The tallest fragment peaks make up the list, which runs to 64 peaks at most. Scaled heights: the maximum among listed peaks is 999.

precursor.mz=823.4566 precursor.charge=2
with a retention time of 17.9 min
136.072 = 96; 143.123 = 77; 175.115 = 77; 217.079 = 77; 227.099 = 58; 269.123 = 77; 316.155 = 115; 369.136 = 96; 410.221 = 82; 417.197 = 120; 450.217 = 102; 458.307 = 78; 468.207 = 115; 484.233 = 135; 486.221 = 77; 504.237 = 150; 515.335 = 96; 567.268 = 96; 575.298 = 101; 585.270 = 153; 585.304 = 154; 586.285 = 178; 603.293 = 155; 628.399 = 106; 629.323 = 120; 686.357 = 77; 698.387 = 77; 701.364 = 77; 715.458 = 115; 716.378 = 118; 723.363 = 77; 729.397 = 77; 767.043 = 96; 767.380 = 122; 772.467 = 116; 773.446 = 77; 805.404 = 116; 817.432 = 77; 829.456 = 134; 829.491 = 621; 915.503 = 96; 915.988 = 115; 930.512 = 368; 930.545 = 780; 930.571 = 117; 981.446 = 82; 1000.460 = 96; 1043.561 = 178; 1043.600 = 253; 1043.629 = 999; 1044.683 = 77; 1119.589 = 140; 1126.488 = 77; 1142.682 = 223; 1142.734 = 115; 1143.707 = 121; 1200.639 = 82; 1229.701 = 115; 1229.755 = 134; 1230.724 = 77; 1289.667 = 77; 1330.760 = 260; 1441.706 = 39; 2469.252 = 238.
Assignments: 458.31 is y4 | 515.34 is y5 +G | 715.46 is y7 +SI | 772.47 is y8 +G | 829.49 is y9 +G | 930.55 is y10 +T | 1043.63 is y11 +I | 1142.68 is y12 +V | 1229.70 is y13 +S | 1330.76 is y14 +T | 217.08 is b2 +TD | 316.16 is b3 +V | 417.20 is b4 +T | 504.24 is b5 +S | 603.29 is b6 +V | 716.38 is b7 +I | 817.43 is b8 +T | 486.22 is b5-H2O
Top candidate: TDVTSVITGGSIGGLLR (0.80); else TDVTSVLTGGSIGGLLR (0.20)
Neutral mass: 1644.899 Da

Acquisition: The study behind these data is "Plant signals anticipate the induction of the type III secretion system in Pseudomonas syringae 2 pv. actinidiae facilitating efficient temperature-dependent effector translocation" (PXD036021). The material is from Pseudomonas syringae. Enzymatic digestion was performed using trypsin. The spectra were recorded on TripleTOF 5600.